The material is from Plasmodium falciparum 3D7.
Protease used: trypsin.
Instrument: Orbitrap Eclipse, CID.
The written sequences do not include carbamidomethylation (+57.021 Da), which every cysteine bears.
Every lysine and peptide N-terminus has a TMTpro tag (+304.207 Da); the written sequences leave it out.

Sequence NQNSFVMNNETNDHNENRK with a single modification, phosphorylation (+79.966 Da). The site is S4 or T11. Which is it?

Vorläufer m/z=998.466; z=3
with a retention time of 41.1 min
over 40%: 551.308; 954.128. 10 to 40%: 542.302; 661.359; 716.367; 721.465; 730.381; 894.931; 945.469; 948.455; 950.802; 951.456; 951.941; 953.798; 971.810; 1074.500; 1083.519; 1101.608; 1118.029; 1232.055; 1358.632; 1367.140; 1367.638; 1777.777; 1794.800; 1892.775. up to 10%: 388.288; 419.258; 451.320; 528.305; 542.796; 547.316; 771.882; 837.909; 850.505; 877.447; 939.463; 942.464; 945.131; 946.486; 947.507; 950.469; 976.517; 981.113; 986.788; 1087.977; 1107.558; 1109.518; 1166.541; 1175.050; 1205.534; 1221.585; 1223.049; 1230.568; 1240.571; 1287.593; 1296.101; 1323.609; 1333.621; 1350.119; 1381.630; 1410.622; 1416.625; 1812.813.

site: S4 | peptide: NQNS[Phospho]FVMNNETNDHNENRK. Looking at y9++ at 716.367, y12++ at 894.931 and y15++ at 1083.519, the match is with S4, not with T11.

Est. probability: 0.99
Explained peaks:
- y1, 451.320
- y3, 721.465
- y4, 850.505
- y6, 1101.608
- y6++, 551.308
- y9++, 716.367
- y11++, 837.909
- y12++, 894.931
- y15++, 1083.519
- b1, 419.258
- b2, 547.316
- b3, 661.359
- b6, 1074.500
- b7, 1205.534
- b13, 1892.775
- y6-H2O++, 542.302
- y6-NH3++, 542.796
- y10-H2O++, 771.882
- y13-NH3++, 951.941
- y16-H3PO4++, 1118.029
- y17-H3PO4++, 1175.050
- b4-H3PO4, 730.381
- b5-H3PO4, 877.447
- b6-H3PO4, 976.517
- b7-H3PO4, 1107.558
- b13-H3PO4, 1794.800
- b16-H3PO4++, 1087.977
- b18-H3PO4++, 1223.049